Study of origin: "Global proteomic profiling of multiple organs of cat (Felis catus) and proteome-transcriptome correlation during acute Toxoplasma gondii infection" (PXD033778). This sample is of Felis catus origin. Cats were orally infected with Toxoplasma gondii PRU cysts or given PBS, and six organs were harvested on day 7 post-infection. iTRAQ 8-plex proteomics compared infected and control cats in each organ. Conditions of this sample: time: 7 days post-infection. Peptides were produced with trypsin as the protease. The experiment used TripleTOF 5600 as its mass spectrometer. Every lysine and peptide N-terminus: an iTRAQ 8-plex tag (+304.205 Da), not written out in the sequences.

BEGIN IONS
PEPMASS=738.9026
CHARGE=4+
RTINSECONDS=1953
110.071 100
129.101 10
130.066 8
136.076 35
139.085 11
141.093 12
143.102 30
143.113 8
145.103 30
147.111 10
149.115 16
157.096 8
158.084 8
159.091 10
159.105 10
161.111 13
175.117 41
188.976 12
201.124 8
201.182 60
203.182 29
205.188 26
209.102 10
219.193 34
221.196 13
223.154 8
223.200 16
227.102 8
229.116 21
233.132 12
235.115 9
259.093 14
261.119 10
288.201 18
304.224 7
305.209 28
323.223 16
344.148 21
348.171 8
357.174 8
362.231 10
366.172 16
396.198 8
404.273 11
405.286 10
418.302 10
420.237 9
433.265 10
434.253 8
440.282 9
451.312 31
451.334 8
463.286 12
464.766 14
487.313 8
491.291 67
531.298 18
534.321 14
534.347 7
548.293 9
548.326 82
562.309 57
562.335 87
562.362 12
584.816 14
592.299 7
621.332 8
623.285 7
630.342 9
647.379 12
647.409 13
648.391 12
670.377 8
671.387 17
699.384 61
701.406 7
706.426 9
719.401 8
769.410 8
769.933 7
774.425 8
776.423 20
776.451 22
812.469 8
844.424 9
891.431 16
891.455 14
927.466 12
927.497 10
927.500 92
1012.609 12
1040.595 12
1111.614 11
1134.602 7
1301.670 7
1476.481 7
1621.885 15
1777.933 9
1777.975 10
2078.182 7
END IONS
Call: WAHLDIAGVM[Oxidation]TNKDEVPYLR
Estimated confidence: near certain, 99%
Competing matches: -
Modifications: oxidation on M10 | Formula: C119[13C]14H210N34[15N]2O37S | Calculated monoisotopic mass: 2951.5789 Da | Mass error: +0.8 ppm | Backbone bonds with an ion: 16 of 19 | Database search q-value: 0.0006 | Residues whose order the peaks leave open: V9-M10, N12-K13, P17-Y18
Annotated peaks:
110.071	imm(H)
129.101	int GV-CO
136.076	imm(Y)
157.096	int GV
159.091	imm(W)
175.117	y1+
201.124	int LD-CO
209.102	int AH
229.116	int LD
288.201	y2+
357.174	int DIAG
491.291	b1+
531.298	y4-NH3+
548.326	y4+
562.335	b2+
584.816	b8++
647.379	y5+
648.391	int TNK
671.387	a3+
699.384	b3+
719.401	y9++
769.410	b15+++
769.933	y10++
776.423	y6+
812.469	b4+
891.455	y7+
927.500	b5+
1040.595	b6+
1111.614	b7+
1621.885	y11-CH4SO+
1777.975	y13-CH4SO+